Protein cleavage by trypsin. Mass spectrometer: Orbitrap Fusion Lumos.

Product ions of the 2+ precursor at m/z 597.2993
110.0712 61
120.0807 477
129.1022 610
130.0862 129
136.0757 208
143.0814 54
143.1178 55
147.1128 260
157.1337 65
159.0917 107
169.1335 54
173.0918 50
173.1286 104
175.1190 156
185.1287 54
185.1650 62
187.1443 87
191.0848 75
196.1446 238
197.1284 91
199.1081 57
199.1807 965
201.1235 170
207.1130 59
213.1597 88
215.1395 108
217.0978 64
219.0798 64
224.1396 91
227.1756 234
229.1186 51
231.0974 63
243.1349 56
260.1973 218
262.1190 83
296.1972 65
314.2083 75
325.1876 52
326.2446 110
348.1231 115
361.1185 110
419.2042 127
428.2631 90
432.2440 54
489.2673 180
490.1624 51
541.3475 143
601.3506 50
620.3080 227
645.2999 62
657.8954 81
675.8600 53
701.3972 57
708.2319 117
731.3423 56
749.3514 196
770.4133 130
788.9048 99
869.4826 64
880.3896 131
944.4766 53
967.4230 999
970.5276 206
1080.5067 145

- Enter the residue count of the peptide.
  Residues: 11.

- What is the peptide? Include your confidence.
  IISMEMGGDIK, almost certain

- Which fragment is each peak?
  * 147.1128 = y1+
* 260.1973 = y2+
* 432.2440 = y4+
* 489.2673 = y5+
* 620.3080 = y6+
* 749.3514 = y7+
* 880.3896 = y8+
* 967.4230 = y9+
* 1080.5067 = y10+
* 227.1756 = b2+
* 314.2083 = b3+
* 129.1022 = y1-H2O+
* 130.0862 = y1-NH3+
* 731.3423 = y7-H2O+
* 296.1972 = b3-H2O+
* 199.1807 = a2+
* 173.1286 = internal-IS-CO
* 191.0848 = internal-SM-CO
* 201.1235 = internal-IS
* 219.0798 = internal-SM
* 229.1186 = internal-DI
* 348.1231 = internal-SME
* 361.1185 = internal-MGGD

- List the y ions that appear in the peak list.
  y1, y2, y4, y5, y6, y7, y8, y9 and y10.

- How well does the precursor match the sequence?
  The computed m/z is 597.2989; the error is therefore +0.7 ppm.